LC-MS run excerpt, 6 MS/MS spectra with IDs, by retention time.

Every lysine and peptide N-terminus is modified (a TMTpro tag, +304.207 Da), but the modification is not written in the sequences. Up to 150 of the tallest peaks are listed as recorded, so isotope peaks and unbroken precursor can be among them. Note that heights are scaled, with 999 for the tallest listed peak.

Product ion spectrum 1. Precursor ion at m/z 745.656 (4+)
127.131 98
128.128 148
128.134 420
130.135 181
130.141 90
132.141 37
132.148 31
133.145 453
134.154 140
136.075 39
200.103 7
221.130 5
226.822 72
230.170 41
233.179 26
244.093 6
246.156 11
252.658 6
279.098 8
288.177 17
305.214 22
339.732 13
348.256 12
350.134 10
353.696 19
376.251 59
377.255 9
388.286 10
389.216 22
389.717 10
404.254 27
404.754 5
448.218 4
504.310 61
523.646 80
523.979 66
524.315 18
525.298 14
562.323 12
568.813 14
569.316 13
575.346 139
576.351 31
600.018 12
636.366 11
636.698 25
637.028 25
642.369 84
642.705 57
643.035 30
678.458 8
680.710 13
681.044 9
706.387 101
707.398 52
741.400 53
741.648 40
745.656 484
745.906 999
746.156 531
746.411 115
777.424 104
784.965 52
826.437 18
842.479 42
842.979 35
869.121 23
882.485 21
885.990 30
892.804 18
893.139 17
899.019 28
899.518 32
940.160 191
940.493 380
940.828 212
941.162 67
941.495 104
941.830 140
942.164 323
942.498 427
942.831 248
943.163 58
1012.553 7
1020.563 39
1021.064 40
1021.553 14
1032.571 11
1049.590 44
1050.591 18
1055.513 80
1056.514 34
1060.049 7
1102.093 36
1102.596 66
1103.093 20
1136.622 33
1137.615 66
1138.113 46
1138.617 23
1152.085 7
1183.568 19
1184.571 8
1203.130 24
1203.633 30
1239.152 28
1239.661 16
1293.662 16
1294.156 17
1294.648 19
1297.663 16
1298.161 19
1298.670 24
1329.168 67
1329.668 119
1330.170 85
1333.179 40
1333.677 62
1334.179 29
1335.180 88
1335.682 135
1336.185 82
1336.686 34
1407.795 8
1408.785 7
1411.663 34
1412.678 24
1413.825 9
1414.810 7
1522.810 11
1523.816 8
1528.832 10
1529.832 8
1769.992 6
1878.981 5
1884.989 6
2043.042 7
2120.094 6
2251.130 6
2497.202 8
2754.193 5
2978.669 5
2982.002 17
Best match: AQAMAYDQIDKSP[+15.9949]EEKAR [high]
Mods: oxidation on P13
Chemical formula: C110[13C]21H214N28[15N]6O41S
Share of listed intensity explained: 66%
Organism: Bdellovibrio bacteriovorus
Residues whose order the peaks leave open: P13-E14, A17-R18
Assignments: y(2) +AR at 246.156, y(3) +K at 678.458, y(3)++ at 339.732, y(3)+++ at 226.822, y(4)++ +E at 404.254, y(6) +P[+15.9949]E at 1049.590, y(6)++ at 525.298, y(7) +S at 1136.622, y(7)++ at 568.813, y(8)++ +K at 784.965, y(8)+++ at 523.646, y(9)++ +D at 842.479, y(10)++ +I at 899.019, y(11)+++ +Q at 642.369, y(12)++ +D at 1020.563, y(12)+++ at 680.710, y(13)++ +Y at 1102.093, y(14)++ +A at 1137.615, y(15)++ +M at 1203.130, b(1) +A at 376.251, b(2) +Q at 504.310, b(3) +A at 575.346, b(4) +M at 706.387, b(5) +A at 777.424, b(6) +Y at 940.493, b(7) +D at 1055.513, b(8) +Q at 1183.568, y(6)-NH3 at 1032.571, a(1) at 348.256, p-NH3++++ at 741.400, p++++ at 745.656, int(QA) at 200.103, int(DQ) at 244.093, int(YD) at 279.098, int(AYD) at 350.134, immonium Y at 136.075, whole tag at 305.214, reporter at 127.131, reporter at 128.128, reporter at 128.134, reporter at 130.135, reporter at 130.141, reporter at 132.141, reporter at 132.148, reporter at 133.145, reporter at 134.154, b(1) iso1 at 377.255, y(4)++ iso1 at 404.754, y(8)+++ iso1 at 523.979, y(8)+++ iso2 at 524.315, y(7)++ iso1 at 569.316, b(3) iso1 at 576.351, y(11)+++ iso1 at 642.705, y(11)+++ iso2 at 643.035, y(12)+++ iso1 at 681.044, p-NH3++++ iso1 at 741.648, p++++ iso1 at 745.906, p++++ iso2 at 746.156, p++++ iso3 at 746.411, y(9)++ iso1 at 842.979, y(10)++ iso1 at 899.518, b(6) iso1 at 941.495, y(12)++ iso1 at 1021.064, y(6) iso1 at 1050.591, b(7) iso1 at 1056.514, y(13)++ iso1 at 1102.596, y(13)++ iso2 at 1103.093, y(14)++ iso1 at 1138.113, y(14)++ iso2 at 1138.617, b(8) iso1 at 1184.571, y(15)++ iso1 at 1203.633

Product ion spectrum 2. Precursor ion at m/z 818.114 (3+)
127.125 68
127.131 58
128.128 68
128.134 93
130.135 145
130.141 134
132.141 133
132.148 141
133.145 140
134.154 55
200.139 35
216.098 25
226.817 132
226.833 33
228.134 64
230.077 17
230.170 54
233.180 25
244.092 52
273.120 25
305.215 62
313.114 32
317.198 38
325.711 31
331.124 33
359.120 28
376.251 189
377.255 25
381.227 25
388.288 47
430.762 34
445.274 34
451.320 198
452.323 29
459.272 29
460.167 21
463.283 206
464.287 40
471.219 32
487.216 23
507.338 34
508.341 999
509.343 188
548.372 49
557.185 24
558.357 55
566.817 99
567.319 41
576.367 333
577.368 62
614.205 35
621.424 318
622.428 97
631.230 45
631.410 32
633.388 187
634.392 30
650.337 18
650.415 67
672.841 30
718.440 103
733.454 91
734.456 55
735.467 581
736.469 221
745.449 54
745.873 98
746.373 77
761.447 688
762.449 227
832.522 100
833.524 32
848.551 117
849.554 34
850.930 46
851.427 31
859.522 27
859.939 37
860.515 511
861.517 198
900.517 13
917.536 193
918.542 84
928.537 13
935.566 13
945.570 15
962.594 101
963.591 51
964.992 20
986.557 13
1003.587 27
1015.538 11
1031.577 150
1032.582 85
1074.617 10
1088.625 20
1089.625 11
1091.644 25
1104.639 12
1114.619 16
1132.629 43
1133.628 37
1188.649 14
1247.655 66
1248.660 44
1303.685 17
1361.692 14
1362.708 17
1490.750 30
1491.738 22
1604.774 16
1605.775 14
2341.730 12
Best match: ASIGQVGNTDNENINLGK [high]
Mods: only the fixed ones
Chemical formula: C91[13C]14H176N26[15N]4O36
Share of listed intensity explained: 86%
Organism: Bdellovibrio bacteriovorus
Residues whose order the peaks leave open: none
Assignments: y(1) +K at 451.320, y(2) +G at 508.341, y(3) +L at 621.424, y(4) +N at 735.467, y(5) +I at 848.551, y(6) +N at 962.594, y(7) +E at 1091.644, b(1) +A at 376.251, b(2) +S at 463.283, b(3) +I at 576.367, b(4) +G at 633.388, b(5) +Q at 761.447, b(6) +V at 860.515, b(7) +G at 917.536, b(8) +N at 1031.577, b(9) +T at 1132.629, b(10) +D at 1247.655, b(11) +N at 1361.692, b(12) +E at 1490.750, b(13) +N at 1604.774, y(4)-NH3 at 718.440, y(6)-NH3 at 945.570, y(7)-NH3 at 1074.617, y(8)-NH3 at 1188.649, y(9)-NH3 at 1303.685, b(2)-H2O at 445.274, b(3)-H2O at 558.357, b(7)-NH3 at 900.517, b(9)-H2O at 1114.619, a(3) at 548.372, a(5) at 733.454, a(6) at 832.522, a(8) at 1003.587, a(9) at 1104.639, int(QV-CO) at 200.139, int(NT) at 216.098, int(QV) at 228.134, int(DN) at 230.077, int(NE) at 244.092, int(GNT) at 273.120, int(NTD-H2O) at 313.114, int(NTD) at 331.124, int(DNE) at 359.120, int(TDNE) at 460.167, int(NENI) at 471.219, whole tag at 305.215, reporter at 127.125, reporter at 127.131, reporter at 128.128, reporter at 128.134, reporter at 130.135, reporter at 130.141, reporter at 132.141, reporter at 132.148, reporter at 133.145, reporter at 134.154, b(1) iso1 at 377.255, y(1) iso1 at 452.323, b(2) iso1 at 464.287, y(2) iso1 at 509.343, b(3) iso1 at 577.368, y(3) iso1 at 622.428, b(4) iso1 at 634.392, a(5) iso1 at 734.456, y(4) iso1 at 736.469, b(5) iso1 at 762.449, a(6) iso1 at 833.524, y(5) iso1 at 849.554, b(6) iso1 at 861.517, b(7) iso1 at 918.542, y(6) iso1 at 963.591, b(8) iso1 at 1032.582, b(9) iso1 at 1133.628, b(10) iso1 at 1248.660, b(13) iso1 at 1605.775

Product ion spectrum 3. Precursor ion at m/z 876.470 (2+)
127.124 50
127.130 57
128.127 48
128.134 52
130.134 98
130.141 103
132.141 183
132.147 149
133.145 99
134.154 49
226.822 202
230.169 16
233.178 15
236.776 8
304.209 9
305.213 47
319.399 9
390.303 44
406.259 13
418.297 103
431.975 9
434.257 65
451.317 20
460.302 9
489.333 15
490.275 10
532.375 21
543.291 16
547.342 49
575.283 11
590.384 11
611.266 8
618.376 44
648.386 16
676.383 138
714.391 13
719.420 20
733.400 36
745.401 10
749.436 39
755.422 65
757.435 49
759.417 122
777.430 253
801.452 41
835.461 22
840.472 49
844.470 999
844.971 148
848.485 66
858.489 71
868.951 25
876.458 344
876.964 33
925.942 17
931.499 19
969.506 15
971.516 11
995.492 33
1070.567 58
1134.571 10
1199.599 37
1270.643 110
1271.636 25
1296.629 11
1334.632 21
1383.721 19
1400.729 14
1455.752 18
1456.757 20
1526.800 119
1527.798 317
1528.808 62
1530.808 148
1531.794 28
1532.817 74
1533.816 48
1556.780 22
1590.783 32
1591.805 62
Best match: IAETEM[+15.9949]PGLMALR [fairly high]
Mods: oxidation on M6
Chemical formula: C69[13C]7H131N17[15N]2O23S2
Share of listed intensity explained: 50%
Organism: Bdellovibrio bacteriovorus
Residues whose order the peaks leave open: E5-M6, P7-L9, M10-R13
Assignments: y(4) at 490.275, y(7) +PGL at 757.435, y(10) +TEM[+15.9949] at 1134.571, y(12) +AE at 1334.632, b(1) +I at 418.297, b(2) +A at 489.333, b(3) +E at 618.376, b(4) +T at 719.420, b(6) +EM[+15.9949] at 995.492, y(8)-CH4SO at 840.472, y(10)-CH4SO at 1070.567, y(11)-CH4SO at 1199.599, y(12)-CH4SO at 1270.643, b(6)-CH4SO at 931.499, b(11)-CH4SO at 1400.729, a(1) at 390.303, a(3) at 590.384, p-CH4SO++ at 844.470, whole tag at 305.213, reporter at 127.124, reporter at 127.130, reporter at 128.127, reporter at 128.134, reporter at 130.134, reporter at 130.141, reporter at 132.141, reporter at 132.147, reporter at 133.145, reporter at 134.154, p-CH4SO++ iso1 at 844.971, y(12)-CH4SO iso1 at 1271.636

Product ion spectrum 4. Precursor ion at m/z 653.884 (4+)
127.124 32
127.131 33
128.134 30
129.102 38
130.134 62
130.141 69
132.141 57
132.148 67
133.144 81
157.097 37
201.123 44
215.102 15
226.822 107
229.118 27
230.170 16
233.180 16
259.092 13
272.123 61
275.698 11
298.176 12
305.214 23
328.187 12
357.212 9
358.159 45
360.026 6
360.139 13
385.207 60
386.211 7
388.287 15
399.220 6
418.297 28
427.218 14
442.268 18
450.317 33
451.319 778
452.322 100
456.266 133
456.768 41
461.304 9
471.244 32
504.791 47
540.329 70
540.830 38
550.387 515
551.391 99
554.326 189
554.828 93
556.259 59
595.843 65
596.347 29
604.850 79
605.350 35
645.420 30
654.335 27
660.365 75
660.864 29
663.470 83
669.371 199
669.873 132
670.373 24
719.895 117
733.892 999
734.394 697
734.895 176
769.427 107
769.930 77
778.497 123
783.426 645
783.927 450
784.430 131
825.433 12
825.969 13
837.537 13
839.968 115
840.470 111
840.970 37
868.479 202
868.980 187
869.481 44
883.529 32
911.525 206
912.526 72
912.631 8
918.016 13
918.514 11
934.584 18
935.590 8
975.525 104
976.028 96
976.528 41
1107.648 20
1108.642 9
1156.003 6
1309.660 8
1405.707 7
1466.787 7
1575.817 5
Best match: LQVEHPVTEEVLGVDLVK [high]
Mods: only the fixed ones
Chemical formula: C106[13C]14H200N24[15N]4O35
Share of listed intensity explained: 92%
Organism: Bdellovibrio bacteriovorus
Residues whose order the peaks leave open: Q2-V3, E4-H5
Assignments: y(1) +K at 451.319, y(2) +V at 550.387, y(2)++ at 275.698, y(3) +L at 663.470, y(4) +D at 778.497, y(6) +GV at 934.584, b(1) +L at 418.297, b(3) +QV at 645.420, b(5) +EH at 911.525, b(5)++ at 456.266, b(6)++ +P at 504.791, b(7) +V at 1107.648, b(7)++ at 554.326, b(8)++ +T at 604.850, b(9)++ +E at 669.371, b(10) +E at 1466.787, b(10)++ at 733.892, b(11)++ +V at 783.426, b(12)++ +L at 839.968, b(13)++ +G at 868.479, b(14)++ +V at 918.016, b(15)++ +D at 975.525, b(8)-H2O++ at 595.843, b(9)-H2O++ at 660.365, a(5) at 883.529, int(GV-CO) at 129.102, int(GV) at 157.097, int(VT) at 201.123, int(VD) at 215.102, int(VE) at 229.118, int(EE) at 259.092, int(GVD) at 272.123, int(PVT) at 298.176, int(VDL) at 328.187, int(EEV) at 358.159, int(TEE) at 360.139, int(LGVD) at 385.207, int(EVLG) at 399.220, int(PVTE) at 427.218, int(EEVL) at 471.244, int(PVTEE) at 556.259, whole tag at 305.214, reporter at 127.124, reporter at 127.131, reporter at 128.134, reporter at 130.134, reporter at 130.141, reporter at 132.141, reporter at 132.148, reporter at 133.144, int(LGVD) iso1 at 386.211, y(1) iso1 at 452.322, b(5)++ iso1 at 456.768, y(2) iso1 at 551.391, b(7)++ iso1 at 554.828, b(8)-H2O++ iso1 at 596.347, b(8)++ iso1 at 605.350, b(9)-H2O++ iso1 at 660.864, b(9)++ iso1 at 669.873, b(9)++ iso2 at 670.373, b(10)++ iso1 at 734.394, b(10)++ iso2 at 734.895, b(11)++ iso1 at 783.927, b(11)++ iso2 at 784.430, b(12)++ iso1 at 840.470, b(12)++ iso2 at 840.970, b(13)++ iso1 at 868.980, b(13)++ iso2 at 869.481, b(5) iso1 at 912.526, b(14)++ iso1 at 918.514, y(6) iso1 at 935.590, b(15)++ iso1 at 976.028, b(15)++ iso2 at 976.528, b(7) iso1 at 1108.642

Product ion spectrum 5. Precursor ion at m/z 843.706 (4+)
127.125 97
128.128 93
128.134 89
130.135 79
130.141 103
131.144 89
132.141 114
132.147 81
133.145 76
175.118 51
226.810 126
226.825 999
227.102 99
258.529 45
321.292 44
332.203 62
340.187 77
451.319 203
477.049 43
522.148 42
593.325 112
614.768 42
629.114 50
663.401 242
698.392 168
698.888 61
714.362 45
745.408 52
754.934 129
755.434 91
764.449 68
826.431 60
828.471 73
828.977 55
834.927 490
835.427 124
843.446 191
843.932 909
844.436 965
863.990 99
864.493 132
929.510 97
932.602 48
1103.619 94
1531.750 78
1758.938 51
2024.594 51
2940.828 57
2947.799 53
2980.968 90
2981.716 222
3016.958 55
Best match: DM[+15.9949]AKDPIIFAMANPEPEITPDK [fairly high]
Mods: oxidation on M2
Chemical formula: C132[13C]21H246N28[15N]6O45S2
Share of listed intensity explained: 34%
Residues whose order the peaks leave open: D1-D5, P6-I7, A12-E15, P16-I18, P20-D21
Assignments: y(1) +K at 451.319, y(3) +PD at 663.401, y(3)++ at 332.203, y(4) +T at 764.449, y(7) +PEI at 1103.619, b(5)++ at 593.325, b(7)++ +PI at 698.392, b(8)++ +I at 754.934, b(9)++ +F at 828.471, b(10)++ +A at 863.990, b(11)++ +M at 929.510, int(PEI) at 340.187, reporter at 127.125, reporter at 128.128, reporter at 128.134, reporter at 130.135, reporter at 130.141, reporter at 131.144, reporter at 132.141, reporter at 132.147, reporter at 133.145, b(7)++ iso1 at 698.888, b(8)++ iso1 at 755.434, b(9)++ iso1 at 828.977, b(10)++ iso1 at 864.493

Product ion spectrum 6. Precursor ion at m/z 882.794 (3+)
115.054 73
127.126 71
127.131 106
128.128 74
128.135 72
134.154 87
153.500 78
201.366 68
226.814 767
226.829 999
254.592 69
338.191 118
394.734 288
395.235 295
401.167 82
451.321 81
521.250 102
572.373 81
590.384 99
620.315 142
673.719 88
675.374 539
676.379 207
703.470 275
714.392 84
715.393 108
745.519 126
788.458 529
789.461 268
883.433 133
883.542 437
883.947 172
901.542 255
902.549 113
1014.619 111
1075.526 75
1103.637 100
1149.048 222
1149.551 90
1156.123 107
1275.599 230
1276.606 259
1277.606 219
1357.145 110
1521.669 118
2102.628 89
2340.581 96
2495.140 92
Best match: QGANLLLLDEPTNDLDVNTMR [fairly high]
Mods: only the fixed ones
Chemical formula: C106[13C]7H189N29[15N]2O39S
Share of listed intensity explained: 38%
Organism: Bdellovibrio bacteriovorus
Residues whose order the peaks leave open: Q1-N4, L8-E10, P11-D16, N18-R21
Assignments: y(4) at 521.250, y(5) +V at 620.315, y(11) at 1275.599, b(4) at 675.374, b(5) +L at 788.458, b(6) +L at 901.542, b(7) +L at 1014.619, reporter at 127.126, reporter at 127.131, reporter at 128.128, reporter at 128.135, reporter at 134.154, b(4) iso1 at 676.379, b(5) iso1 at 789.461, b(6) iso1 at 902.549, y(11) iso1 at 1276.606, y(11) iso2 at 1277.606

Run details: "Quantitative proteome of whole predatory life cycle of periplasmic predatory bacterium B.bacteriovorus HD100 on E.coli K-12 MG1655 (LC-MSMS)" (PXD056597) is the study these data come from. In terms of species, the sample is from Bdellovibrio bacteriovorus HD100. Conditions of this sample: strain: HD100 and K-12 MG1655; material: cell pellet; genotype: wild type; medium: Ca/HEPES buffer. The protease used was trypsin. Measurements were performed with Orbitrap Fusion Lumos as the instrument.